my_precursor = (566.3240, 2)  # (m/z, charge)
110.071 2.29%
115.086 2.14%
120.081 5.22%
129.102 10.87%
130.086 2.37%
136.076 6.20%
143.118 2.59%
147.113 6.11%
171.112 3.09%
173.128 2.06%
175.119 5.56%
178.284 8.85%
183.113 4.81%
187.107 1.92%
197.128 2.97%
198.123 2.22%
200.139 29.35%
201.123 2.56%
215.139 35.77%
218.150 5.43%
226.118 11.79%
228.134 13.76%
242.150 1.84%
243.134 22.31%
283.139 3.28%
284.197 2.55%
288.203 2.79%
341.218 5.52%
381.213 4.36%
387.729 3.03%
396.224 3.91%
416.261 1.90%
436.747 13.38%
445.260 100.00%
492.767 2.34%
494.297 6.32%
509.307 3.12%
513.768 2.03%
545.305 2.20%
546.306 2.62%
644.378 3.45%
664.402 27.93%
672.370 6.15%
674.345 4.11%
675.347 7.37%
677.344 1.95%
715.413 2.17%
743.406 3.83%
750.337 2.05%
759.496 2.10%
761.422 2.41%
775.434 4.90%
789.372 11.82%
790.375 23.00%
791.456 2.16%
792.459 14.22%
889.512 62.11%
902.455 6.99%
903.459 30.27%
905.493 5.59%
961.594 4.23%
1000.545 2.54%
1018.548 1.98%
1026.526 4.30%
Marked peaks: 445.260 y8²⁺ | 889.512 y8 | 215.139 a2 | 200.139 y2-H2O | 664.402 y6 | 243.134 b2 | 792.459 y7 | 436.747 y8-NH3²⁺ | 226.118 internal-PQ | 129.102 y1-H2O | 494.297 y4 | 136.076 imm. Y | 672.370 internal-PQGLLY | 147.113 y1 | 218.150 y2 | 775.434 y7-NH3 | 381.213 y3 | 396.224 internal-PQGL | 283.139 internal-PQG | 509.307 internal-PQGLL | 171.112 internal-GL | 143.118 internal-GL-CO | 201.123 y2-NH3 | 284.197 internal-GLL | 1000.545 y9-H2O | 130.086 y1-NH3 | 198.123 internal-PQ-CO | 1018.548 y9
Shortlist: {"LEPQGLLYAK": "99%"}
Chemical formula: C53H86N12O15 | Monoisotopic mass: 1130.6336 Da | Share of listed intensity explained: 67% | Protein match: Rho GTPase-activating protein SYDE1 (SYDE1, Q6ZW31) | Species: Homo sapiens | Observed mass: 1130.633 Da | Order not fixed by the main ion series: G5-L6

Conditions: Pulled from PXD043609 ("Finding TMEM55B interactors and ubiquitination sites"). Source species: Homo sapiens. Conditions of this sample: strain: U2OS; material: cells; genotype: overexpression of TMEM55B-GFP; extract: GFP immunoprecipitation, gel bands. Cleavage enzyme: trypsin. Instrument and fragmentation method: Orbitrap Fusion Lumos, HCD.